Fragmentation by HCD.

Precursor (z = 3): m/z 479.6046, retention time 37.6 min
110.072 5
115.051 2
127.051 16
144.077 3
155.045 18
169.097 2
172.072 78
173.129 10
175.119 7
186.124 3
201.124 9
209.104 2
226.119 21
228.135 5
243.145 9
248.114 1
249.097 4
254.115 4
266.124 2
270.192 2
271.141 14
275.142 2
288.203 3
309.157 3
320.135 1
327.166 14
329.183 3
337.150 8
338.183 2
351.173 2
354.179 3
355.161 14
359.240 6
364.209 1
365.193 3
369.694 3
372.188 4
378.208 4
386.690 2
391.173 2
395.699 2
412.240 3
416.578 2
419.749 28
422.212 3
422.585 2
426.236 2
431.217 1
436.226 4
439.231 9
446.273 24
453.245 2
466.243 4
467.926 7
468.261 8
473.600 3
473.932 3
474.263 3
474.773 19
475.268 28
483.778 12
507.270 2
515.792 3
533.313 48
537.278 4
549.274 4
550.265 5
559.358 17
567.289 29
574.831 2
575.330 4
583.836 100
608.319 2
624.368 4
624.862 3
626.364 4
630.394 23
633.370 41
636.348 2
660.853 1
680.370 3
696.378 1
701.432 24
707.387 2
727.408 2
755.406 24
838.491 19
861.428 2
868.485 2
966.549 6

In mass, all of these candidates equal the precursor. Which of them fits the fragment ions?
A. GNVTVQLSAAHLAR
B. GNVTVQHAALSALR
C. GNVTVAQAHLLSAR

B, GNVTVQHAALSALR. Matched ions (b and y): 12 for A, 17 for B and 11 for C.

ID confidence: 0.99
Peak annotations:
- 175.119: y1 +R
- 288.203: y2 +L
- 359.240: y3 +A
- 446.273: y4 +S
- 559.358: y5 +L
- 630.394: y6 +A
- 701.432: y7 +A
- 838.491: y8 +H
- 419.749: y8^2
- 966.549: y9 +Q
- 483.778: y9^2
- 533.313: y10^2 +V
- 583.836: y11^2 +T
- 633.370: y12^2 +V
- 422.585: y12^3
- 172.072: b2 +GN
- 271.141: b3 +V
- 372.188: b4 +T
- 270.192: y2-H2O
- 474.773: y9-H2O^2
- 475.268: y9-NH3^2
- 574.831: y11-H2O^2
- 624.368: y12-H2O^2
- 624.862: y12-NH3^2
- 155.045: b2-NH3
- 254.115: b3-NH3
- 354.179: b4-H2O
- 355.161: b4-NH3
- 453.245: b5-H2O
- 395.699: b8-NH3^2
- 861.428: b9-NH3
- 431.217: b9-NH3^2
- 144.077: a2
- 243.145: a3
- 473.600: precursor-H2O^3
- 473.932: precursor-NH3^3
- 173.129: int(VT-CO)
- 201.124: int(VT)
- 209.104: int(HA)
- 228.135: int(VQ)
- 266.124: int(QH)
- 329.183: int(TVQ)
- 365.193: int(VQH)
- 466.243: int(TVQH)
- 110.072: immonium H
- 474.263: precursor-NH3^3+i